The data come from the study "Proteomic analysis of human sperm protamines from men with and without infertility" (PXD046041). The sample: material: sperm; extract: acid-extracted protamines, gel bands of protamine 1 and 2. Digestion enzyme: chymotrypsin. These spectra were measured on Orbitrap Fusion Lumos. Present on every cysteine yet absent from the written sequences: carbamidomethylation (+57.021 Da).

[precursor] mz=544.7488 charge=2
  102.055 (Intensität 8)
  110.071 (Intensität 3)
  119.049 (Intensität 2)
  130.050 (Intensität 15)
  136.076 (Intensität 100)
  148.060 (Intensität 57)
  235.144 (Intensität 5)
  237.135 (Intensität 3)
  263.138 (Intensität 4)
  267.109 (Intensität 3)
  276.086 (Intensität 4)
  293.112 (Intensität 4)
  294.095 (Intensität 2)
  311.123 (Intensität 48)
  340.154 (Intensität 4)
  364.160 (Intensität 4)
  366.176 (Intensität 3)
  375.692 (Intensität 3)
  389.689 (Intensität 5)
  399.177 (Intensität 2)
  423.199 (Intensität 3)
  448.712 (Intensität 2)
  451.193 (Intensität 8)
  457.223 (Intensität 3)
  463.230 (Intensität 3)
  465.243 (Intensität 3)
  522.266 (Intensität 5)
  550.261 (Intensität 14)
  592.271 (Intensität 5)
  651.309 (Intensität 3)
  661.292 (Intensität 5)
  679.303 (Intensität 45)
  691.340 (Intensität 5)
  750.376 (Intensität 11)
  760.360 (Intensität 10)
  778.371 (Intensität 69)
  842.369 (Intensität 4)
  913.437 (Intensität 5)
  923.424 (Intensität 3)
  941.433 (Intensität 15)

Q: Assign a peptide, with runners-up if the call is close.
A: SPEHVEVYE [99%]

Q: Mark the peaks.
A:
ion	m/z
E immonium	102.055
H immonium	110.071
y1-H2O	130.050
Y immonium	136.076
y1	148.060
internal VY-CO	235.144
internal HV	237.135
internal VY	263.138
internal EH	267.109
y2-H2O	293.112
y2	311.123
b6++	340.154
internal PEH	364.160
internal EHV	366.176
b7++	389.689
a4	423.199
b4	451.193
internal PEHV	463.230
internal HVEV	465.243
a5	522.266
b5	550.261
internal PEHVE	592.271
a6	651.309
b6-H2O	661.292
b6	679.303
internal PEHVEV	691.340
a7	750.376
b7-H2O	760.360
b7	778.371
a8	913.437
b8-H2O	923.424
b8	941.433

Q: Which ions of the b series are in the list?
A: b4, b5, b6, b7 and b8.

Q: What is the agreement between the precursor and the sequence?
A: The deviation from the calculated m/z of 544.7484 is +0.8 ppm.